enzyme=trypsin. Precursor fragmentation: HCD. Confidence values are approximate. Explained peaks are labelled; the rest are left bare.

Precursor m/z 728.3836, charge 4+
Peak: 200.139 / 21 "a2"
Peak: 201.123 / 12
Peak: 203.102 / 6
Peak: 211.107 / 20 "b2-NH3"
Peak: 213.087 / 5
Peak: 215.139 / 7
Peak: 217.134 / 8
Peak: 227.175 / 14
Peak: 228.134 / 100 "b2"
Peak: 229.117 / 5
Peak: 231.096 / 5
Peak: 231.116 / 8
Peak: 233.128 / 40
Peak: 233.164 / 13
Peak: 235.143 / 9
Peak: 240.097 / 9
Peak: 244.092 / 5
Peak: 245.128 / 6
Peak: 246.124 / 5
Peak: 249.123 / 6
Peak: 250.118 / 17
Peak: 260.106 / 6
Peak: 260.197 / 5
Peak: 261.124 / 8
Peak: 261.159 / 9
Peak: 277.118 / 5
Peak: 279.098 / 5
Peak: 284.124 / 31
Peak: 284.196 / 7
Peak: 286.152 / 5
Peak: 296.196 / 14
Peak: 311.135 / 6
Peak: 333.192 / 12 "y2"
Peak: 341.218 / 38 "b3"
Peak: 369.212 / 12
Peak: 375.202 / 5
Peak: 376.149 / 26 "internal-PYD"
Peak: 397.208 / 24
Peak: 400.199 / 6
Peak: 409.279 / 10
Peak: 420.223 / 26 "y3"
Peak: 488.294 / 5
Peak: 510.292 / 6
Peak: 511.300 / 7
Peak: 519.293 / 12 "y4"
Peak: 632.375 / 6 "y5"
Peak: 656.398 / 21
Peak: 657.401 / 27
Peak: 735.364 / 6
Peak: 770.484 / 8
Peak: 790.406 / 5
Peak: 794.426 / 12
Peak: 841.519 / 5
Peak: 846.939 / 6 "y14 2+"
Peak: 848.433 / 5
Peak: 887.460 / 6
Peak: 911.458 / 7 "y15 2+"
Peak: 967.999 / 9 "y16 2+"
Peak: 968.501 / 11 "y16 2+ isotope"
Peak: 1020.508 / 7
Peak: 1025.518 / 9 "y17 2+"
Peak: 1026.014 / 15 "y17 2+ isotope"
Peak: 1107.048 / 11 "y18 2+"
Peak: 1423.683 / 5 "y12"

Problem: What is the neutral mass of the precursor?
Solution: Applying (m/z − 1.00728) × 4 yields 2909.505 Da.

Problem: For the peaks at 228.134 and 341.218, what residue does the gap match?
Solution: Subtraction gives 113.084, which matches the residue mass of leucine or isoleucine (L/I) (113.084).

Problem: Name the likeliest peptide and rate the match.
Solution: LNLLFPYDIEIRPPEDESHLVSWK, confident

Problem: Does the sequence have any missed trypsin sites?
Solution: Zero.

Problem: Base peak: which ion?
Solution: m/z: 228.134 | Ion: b2 | Description: the first 2 residues (LN), charge 1+

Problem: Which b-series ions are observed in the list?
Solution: b2 and b3.

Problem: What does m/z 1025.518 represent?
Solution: You are looking at y17 2+ at m/z 1025.518, which corresponds to the last 17 residues (DIEIRPPEDESHLVSWK), charge 2+.